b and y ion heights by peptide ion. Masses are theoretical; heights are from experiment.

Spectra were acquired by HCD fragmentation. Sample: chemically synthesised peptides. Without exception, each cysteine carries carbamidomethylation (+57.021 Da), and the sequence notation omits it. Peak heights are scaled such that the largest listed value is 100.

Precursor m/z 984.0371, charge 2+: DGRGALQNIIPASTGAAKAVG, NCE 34
175.108 1 y2
329.157 3 b3
374.240 14 y4
445.277 5 y5
519.788 3 b10++
570.299 5 b6
603.833 1 b12++
674.383 2 y8
698.358 6 b7
726.384 2 b15++
761.415 2 y9
761.902 2 b16++
812.401 15 b8
861.468 1 b18++
896.987 41 b19++
925.485 31 b9
929.505 14 y11
946.521 8 b20++
1038.569 100 b10
1042.589 2 y12
1135.622 2 b11
1206.659 8 b12
1293.691 5 b13
1394.739 3 b14
1451.760 6 b15
1522.797 12 b16
1593.834 17 b17

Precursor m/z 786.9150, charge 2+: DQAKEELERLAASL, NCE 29
132.102 7 y1
219.134 23 y2
244.093 100 b2
290.171 5 y3
315.130 43 b3
443.225 11 b4
474.292 3 y5
550.273 15 b9++
572.267 24 b5
606.815 24 b10++
629.854 44 y11++
630.393 28 y6
642.333 82 b11++
665.372 50 y12++
677.852 89 b12++
701.310 14 b6
721.368 67 b13++
729.402 47 y13++
759.436 27 y7
814.394 7 b7
872.520 30 y8
943.437 4 b8
1001.563 49 y9
1099.538 9 b9
1130.605 96 y10
1212.622 4 b10
1258.700 24 y11
1283.659 5 b11
1329.737 16 y12
1354.696 4 b12

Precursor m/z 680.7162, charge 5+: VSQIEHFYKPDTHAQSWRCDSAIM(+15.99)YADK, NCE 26
147.113 22 y1
187.108 50 b2
262.140 13 y2
315.166 13 b3
333.177 8 y3
428.250 4 b4
496.240 6 y4
566.793 5 b9++
643.276 7 y5
652.289 23 y16+++
672.833 53 b11++
685.972 100 y17+++
694.352 7 b6
737.696 9 b18+++
756.360 20 y6
756.665 28 y19+++
791.886 7 b13++
799.363 16 y20+++
827.397 8 y7
827.405 8 b14++
829.382 14 b20+++
841.420 10 b7
853.718 12 y21+++
873.882 17 y14++
902.741 9 y22+++
909.401 25 y15++
914.429 11 y8
948.427 9 y23+++
1029.456 15 y9
1134.494 9 y19++

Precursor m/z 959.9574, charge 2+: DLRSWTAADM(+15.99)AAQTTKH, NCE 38
156.077 100 y1
229.118 4 b2
284.172 9 y2
385.219 11 y3
472.251 2 b4
486.267 2 y4
509.735 2 y9++
759.378 4 b6
830.416 5 b7
901.453 9 b8
902.444 13 y16++
1016.480 22 b9